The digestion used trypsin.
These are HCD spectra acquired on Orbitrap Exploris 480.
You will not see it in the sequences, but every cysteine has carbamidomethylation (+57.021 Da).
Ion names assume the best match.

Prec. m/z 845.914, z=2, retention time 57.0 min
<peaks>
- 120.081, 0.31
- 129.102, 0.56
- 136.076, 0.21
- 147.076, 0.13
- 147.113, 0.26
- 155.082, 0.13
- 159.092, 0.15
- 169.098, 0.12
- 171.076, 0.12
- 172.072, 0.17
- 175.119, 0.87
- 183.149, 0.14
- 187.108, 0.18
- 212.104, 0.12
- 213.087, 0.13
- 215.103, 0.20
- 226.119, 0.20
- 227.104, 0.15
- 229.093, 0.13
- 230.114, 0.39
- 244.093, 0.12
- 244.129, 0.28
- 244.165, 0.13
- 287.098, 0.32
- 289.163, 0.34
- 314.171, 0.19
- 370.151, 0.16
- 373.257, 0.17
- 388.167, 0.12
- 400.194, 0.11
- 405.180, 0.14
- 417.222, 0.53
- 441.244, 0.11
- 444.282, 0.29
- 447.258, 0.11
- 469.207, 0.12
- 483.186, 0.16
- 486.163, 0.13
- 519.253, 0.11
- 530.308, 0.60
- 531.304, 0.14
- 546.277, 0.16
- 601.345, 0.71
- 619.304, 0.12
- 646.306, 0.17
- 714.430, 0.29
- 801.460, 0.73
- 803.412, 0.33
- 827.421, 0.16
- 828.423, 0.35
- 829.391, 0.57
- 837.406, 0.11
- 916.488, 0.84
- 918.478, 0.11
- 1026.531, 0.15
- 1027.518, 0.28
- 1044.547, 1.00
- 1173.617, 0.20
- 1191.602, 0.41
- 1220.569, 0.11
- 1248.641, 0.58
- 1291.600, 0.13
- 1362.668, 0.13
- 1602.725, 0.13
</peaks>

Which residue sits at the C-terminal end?
It is arginine (R).

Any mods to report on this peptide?
Nope.

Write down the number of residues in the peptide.
Number of residues: 15.

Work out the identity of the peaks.
175.119 = y1, 289.163 = y2, 417.222 = y3, 530.308 = y4, 601.345 = y5, 714.430 = y6, 801.460 = y7, 916.488 = y8, 1044.547 = y9, 1191.602 = y10, 1248.641 = y11, 1362.668 = y12, 215.103 = b2, 400.194 = y3-17, 1026.531 = y9-18, 1027.518 = y9-17, 1173.617 = y10-18, 483.186 = b5-17, 187.108 = a2, 837.406 = prec-17(2+), 172.072 = int(NG), 229.093 = int(NN), 244.093 = int(QD), 120.081 = imm(F)

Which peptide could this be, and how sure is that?
1. VDNNGFQDSLALQNR, probability 99%

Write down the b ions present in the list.
b2.